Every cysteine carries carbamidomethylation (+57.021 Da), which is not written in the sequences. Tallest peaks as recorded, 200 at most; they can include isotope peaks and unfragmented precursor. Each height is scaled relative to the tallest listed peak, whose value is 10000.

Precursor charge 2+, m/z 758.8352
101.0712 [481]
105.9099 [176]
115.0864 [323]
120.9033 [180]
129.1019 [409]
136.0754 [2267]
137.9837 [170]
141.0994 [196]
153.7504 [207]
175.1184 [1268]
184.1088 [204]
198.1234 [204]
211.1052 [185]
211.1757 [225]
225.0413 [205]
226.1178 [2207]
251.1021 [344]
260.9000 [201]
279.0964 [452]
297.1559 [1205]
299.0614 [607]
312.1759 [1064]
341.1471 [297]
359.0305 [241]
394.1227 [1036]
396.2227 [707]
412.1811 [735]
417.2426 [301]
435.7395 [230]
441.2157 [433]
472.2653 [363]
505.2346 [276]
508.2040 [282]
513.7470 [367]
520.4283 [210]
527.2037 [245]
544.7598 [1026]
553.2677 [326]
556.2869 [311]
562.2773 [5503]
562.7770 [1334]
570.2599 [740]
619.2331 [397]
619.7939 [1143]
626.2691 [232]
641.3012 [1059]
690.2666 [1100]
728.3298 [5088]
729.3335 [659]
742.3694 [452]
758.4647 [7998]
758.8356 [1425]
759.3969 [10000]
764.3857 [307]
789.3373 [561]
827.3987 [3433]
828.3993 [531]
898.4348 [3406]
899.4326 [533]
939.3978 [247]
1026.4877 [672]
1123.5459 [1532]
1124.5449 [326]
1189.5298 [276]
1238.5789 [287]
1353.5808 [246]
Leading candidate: YDDPQAVSAEEHR 99%
Mods: none; Error: -2.1 ppm; Cleavages seen: 12 of 12; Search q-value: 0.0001; From protein: Nuclear cap-binding protein subunit 1 (AXG93_620s1100, A0A176VS48); Protein's organism: Marchantia polymorpha; Precursor neutral mass: 1515.656 Da; Stretches of unproven order: none
Fragment ions: 175.1184 [y1] | 312.1759 [y2] | 441.2157 [y3] | 570.2599 [y4] | 641.3012 [y5] | 728.3298 [y6] | 827.3987 [y7] | 898.4348 [y8] | 1026.4877 [y9] | 513.7470 [y9++] | 1123.5459 [y10] | 562.2773 [y10++] | 1238.5789 [y11] | 619.7939 [y11++] | 1353.5808 [y12] | 279.0964 [b2] | 394.1227 [b3] | 619.2331 [b5] | 690.2666 [b6] | 789.3373 [b7] | 505.2346 [y9-NH3++] | 553.2677 [y10-H2O++] | 251.1021 [a2] | 758.8356 [parent++] | 198.1234 [int. PQ-CO] | 226.1178 [int. PQ] | 297.1559 [int. PQA] | 341.1471 [int. DPQ] | 396.2227 [int. PQAV] | 412.1811 [int. DPQA] | 101.0712 [imm(Q)] | 136.0754 [imm(Y)] | 562.7770 [y10++ isotope] | 729.3335 [y6 isotope] | 828.3993 [y7 isotope] | 899.4326 [y8 isotope] | 1124.5449 [y10 isotope]

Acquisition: The sample was prepared from Marchantia polymorpha. Sample details: run type: fraction series; material: thallus with rhizoids; pooled conditions: Tak-1, Tak-2, Mpfer-1, Mpmri-1; extract: strong cation exchange fractionation; fraction: SCX fraction 6. Cleaved with trypsin. How were the spectra acquired? On Q Exactive Plus, using HCD.